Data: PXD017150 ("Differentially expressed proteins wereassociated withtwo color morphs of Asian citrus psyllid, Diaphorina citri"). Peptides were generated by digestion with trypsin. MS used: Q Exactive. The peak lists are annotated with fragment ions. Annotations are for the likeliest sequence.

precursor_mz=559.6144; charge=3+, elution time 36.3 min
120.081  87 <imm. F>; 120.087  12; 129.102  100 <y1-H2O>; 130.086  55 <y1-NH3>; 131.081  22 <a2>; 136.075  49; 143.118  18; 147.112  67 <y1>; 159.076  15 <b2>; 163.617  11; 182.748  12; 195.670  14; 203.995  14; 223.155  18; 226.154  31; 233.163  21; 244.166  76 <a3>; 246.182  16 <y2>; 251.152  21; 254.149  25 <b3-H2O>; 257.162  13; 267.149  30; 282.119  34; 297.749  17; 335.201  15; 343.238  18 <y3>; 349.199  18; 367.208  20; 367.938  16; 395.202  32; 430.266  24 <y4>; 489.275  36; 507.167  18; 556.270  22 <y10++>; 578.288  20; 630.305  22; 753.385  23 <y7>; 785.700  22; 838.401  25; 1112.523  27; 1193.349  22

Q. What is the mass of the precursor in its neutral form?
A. By the relation M = (m/z − 1.00728) × 3, M is 1675.821 Da.

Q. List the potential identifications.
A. GTIFFTQEHADSPVK (0.99)

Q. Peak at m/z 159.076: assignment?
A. That's b2 at m/z 159.076, in other words the first 2 residues (GT), charge 1+.